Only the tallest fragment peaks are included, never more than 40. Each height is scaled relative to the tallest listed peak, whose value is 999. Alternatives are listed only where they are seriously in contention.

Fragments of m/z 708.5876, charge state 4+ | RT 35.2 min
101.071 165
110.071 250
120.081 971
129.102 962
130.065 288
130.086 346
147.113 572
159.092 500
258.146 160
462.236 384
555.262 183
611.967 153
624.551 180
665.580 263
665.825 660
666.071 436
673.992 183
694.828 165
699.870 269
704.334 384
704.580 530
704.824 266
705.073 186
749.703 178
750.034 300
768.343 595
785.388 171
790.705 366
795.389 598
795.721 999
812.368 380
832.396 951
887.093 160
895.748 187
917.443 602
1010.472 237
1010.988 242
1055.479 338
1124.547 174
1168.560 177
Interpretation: GDFQHNLWGIKDDELSGRWDWEK, probability 0.90
Modified residues: none
Chemical formula: C128H179N35O39
Theoretical neutral mass: 2830.3099 Da
Precursor error: +4.0 ppm
Share of listed intensity explained: 78%
Cleavages seen: 10 of 22
Protein match: Ribonucleoside-diphosphate reductase (Celly_1670, F0RAT8)
Protein positions: 562-584
Order not fixed by the main ion series: G1-D2, F3-Q4, N6-L7, D12-D20, W21-E22
Ion assignments: 101.071 Imm-Q; 110.071 Imm-H; 120.081 Imm-F; 129.102 y1-H2O; 130.086 y1-NH3; 147.113 y1; 159.092 Imm-W; 258.146 y2-H2O; 462.236 y3; 555.262 y13+++; 611.967 y15+++; 673.992 y16+++; 704.334 precursor-NH3++++; 704.580 precursor-NH3++++ isotope; 749.703 y18+++; 750.034 y18+++ isotope; 768.343 y12++; 790.705 b20+++; 795.389 y19+++; 795.721 y19+++ isotope; 812.368 b7; 832.396 y13++; 887.093 y21+++; 895.748 b22+++; 917.443 y15++; 1010.472 y16++; 1055.479 b9; 1168.560 b10

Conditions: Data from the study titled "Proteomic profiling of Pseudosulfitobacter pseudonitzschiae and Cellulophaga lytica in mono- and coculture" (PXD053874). The study's record names Cellulophaga lytica and Pseudosulfitobacter pseudonitzschiae. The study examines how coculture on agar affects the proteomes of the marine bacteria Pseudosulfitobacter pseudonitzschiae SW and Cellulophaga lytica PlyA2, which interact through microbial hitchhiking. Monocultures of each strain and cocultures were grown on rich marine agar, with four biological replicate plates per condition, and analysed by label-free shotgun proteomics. Sample details: material: cells from agar colonies; medium: RMAR agar (1.2% agar). The digestion used trypsin. Note that the data were acquired on Orbitrap Exploris 480 with HCD fragmentation.